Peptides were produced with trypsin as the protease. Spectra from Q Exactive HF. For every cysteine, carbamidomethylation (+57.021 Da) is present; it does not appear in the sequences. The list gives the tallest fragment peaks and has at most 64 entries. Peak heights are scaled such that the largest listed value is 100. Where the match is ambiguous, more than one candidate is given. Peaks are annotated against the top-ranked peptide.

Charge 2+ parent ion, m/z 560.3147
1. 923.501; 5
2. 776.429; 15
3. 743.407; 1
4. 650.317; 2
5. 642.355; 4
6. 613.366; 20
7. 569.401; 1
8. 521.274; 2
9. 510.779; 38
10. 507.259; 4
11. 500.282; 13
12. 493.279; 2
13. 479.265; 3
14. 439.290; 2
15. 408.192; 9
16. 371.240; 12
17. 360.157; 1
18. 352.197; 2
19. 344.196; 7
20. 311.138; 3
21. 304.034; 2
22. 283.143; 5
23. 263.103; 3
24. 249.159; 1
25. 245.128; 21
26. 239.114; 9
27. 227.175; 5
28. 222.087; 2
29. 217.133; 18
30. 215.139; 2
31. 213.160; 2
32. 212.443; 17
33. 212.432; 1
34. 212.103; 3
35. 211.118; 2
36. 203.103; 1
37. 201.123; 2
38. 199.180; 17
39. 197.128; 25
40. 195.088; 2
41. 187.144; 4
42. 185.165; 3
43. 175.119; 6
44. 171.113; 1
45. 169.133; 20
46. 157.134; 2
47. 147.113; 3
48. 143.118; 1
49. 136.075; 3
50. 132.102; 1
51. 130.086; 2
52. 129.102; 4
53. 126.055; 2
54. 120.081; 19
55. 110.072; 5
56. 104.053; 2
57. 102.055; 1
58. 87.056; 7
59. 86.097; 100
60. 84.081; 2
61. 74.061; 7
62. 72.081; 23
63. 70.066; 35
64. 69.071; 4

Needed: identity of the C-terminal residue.
Arginine, written R.

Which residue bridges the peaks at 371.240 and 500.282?
Here the gap is 129.042, a match for glutamate (E) with its residue mass of 129.043.

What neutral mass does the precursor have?
With 1.00728 as the proton mass, (m/z − 1.00728) × 2 = 1118.615 Da.

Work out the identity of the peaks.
{"175.119": "y1 +R", "371.240": "y3 +PV", "500.282": "y4 +E", "613.366": "y5 +I", "776.429": "y6 +Y", "923.501": "y7 +F", "510.779": "y8(2+) +P", "197.128": "b2 +VP", "344.196": "b3 +F", "507.259": "b4 +Y", "169.133": "a2", "479.265": "a4", "217.133": "internal PF-CO", "245.128": "internal PF", "283.143": "internal FY-CO", "311.138": "internal FY", "408.192": "internal PFY", "521.274": "internal PFYI", "650.317": "internal PFYIE", "70.066": "P immonium", "72.081": "V immonium", "86.097": "L/I immonium", "102.055": "E immonium", "120.081": "F immonium", "136.075": "Y immonium"}

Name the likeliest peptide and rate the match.
VPFYIEPVR
How sure: 99%
Alternatives: -

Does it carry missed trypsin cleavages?
Missed sites: 0.

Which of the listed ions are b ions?
b2, b3 and b4.

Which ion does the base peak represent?
The ion L/I immonium accounts for m/z 86.097: the immonium ion of leucine or isoleucine.